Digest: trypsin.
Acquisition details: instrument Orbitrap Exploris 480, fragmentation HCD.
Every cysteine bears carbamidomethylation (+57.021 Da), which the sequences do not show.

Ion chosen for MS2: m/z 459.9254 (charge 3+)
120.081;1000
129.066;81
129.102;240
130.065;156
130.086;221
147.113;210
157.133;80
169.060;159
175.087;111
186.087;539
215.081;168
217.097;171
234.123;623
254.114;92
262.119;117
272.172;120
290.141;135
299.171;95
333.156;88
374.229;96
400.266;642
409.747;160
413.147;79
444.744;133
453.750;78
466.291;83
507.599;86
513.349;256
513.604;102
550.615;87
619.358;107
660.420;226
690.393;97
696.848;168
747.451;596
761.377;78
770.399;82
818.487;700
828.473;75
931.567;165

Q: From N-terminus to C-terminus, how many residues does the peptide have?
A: 12 residues in total.

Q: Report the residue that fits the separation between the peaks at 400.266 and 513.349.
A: For a gap of 113.083, the match is leucine or isoleucine (L/I), with residue mass 113.084.

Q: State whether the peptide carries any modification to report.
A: No, nothing to report.

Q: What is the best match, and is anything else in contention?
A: NFGQIASFLPRK [99%]

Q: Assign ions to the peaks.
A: y1 at 147.11, y3 at 400.27, y4 at 513.35, y5 at 660.42, y6 at 747.45, y6^2 at 374.23, y7 at 818.49, y7^2 at 409.75, y8 at 931.57, y8^2 at 466.29, b2 at 262.12, y1-18 at 129.10, y1-17 at 130.09, a2 at 234.12, internal GQ at 186.09, internal GQI at 299.17, internal FGQ at 333.16, immonium F at 120.08

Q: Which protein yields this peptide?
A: Uncharacterized protein LOC113495989 isoform X1 (LOC113495989, A0A7E5VRB3), residues 486 to 497.

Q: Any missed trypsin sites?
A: 1; cleavage was missed after R11.